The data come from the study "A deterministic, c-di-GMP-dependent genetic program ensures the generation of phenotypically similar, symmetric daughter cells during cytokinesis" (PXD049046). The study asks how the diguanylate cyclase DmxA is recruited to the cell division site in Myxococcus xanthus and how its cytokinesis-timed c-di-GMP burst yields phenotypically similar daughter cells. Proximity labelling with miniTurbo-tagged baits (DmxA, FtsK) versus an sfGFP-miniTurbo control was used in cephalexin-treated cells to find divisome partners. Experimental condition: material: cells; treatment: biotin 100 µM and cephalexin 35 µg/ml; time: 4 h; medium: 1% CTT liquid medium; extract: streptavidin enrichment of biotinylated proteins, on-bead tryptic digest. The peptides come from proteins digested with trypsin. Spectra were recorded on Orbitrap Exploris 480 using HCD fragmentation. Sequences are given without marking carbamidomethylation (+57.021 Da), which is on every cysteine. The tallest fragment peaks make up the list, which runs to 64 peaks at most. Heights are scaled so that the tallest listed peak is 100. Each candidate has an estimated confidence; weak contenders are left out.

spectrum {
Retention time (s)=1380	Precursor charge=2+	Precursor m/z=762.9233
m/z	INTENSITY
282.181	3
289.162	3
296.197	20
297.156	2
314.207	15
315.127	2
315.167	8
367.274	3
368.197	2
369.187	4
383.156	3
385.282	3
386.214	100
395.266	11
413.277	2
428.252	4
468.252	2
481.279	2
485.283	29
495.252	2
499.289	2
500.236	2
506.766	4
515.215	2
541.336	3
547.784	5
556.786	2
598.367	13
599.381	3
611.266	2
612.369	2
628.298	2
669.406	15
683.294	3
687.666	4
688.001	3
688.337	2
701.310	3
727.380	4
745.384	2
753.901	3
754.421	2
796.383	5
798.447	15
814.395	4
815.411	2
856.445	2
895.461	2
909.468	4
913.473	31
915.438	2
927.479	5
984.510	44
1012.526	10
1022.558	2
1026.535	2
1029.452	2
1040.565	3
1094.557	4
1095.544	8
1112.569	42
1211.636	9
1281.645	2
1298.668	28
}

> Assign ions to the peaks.
y4+	386.214
y10+	984.510
y11+	1112.569
y9+	913.473
y5+	485.283
y13+	1298.668
b3-H2O+	296.197
b3+	314.207
y7+	669.406
y8+	798.447
y6+	598.367
b4-H2O+	395.266
y12+	1211.636
y11-NH3+	1095.544
int. SVQ	315.167
b9+	927.479
y11-H2O++	547.784
y11-H2O+	1094.557
int. LSVQ	428.252
b9-H2O+	909.468
y4-NH3+	369.187
b5+	541.336
a4+	385.282
y3+	289.162
b10+	1040.565
b4+	413.277
y11++	556.786
y9-H2O+	895.461
b6+	612.369
y13-NH3+	1281.645
b8+	856.445
b10-H2O+	1022.558
int. QAD	315.127
y5-NH3+	468.252
int. SVQ-H2O	297.156

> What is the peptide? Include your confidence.
ILSVQADEAIVPGGR, 99%